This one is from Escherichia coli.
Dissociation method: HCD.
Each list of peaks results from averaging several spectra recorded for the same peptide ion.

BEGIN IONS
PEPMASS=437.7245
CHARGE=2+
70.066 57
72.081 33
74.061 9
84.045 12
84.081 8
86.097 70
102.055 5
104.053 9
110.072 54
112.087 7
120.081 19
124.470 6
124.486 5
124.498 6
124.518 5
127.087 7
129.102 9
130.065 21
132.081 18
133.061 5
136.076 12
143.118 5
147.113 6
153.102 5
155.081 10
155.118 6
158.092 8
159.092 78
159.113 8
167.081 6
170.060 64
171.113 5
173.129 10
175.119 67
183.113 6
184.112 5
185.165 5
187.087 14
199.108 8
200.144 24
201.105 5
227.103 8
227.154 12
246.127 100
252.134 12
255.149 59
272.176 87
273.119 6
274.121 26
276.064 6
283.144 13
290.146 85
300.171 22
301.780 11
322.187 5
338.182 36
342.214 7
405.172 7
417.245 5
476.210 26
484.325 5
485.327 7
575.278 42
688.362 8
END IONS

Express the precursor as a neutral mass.
873.434 Da = 2 × (m/z − 1.00728).

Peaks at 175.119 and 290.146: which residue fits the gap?
Observed 115.027, residue mass 115.027, matched to aspartate (D).

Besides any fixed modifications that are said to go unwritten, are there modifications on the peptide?
No modifications to list.

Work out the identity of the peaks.
272.176 -> a2, 290.146 -> y2, 159.092 -> immonium W, 86.097 -> immonium L/I, 175.119 -> y1, 575.278 -> y5, 72.081 -> immonium V, 476.210 -> y4, 300.171 -> b2, 158.092 -> y1-NH3, 688.362 -> y6, 112.087 -> immonium R-NH3, 405.172 -> y3, 273.119 -> y2-NH3, 171.113 -> internal-VA, 143.118 -> internal-VA-CO

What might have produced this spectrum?
1. WLVADDR (confident)

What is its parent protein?
8-amino-7-oxononanoate synthase (bioF, P12998), residues 33 to 39.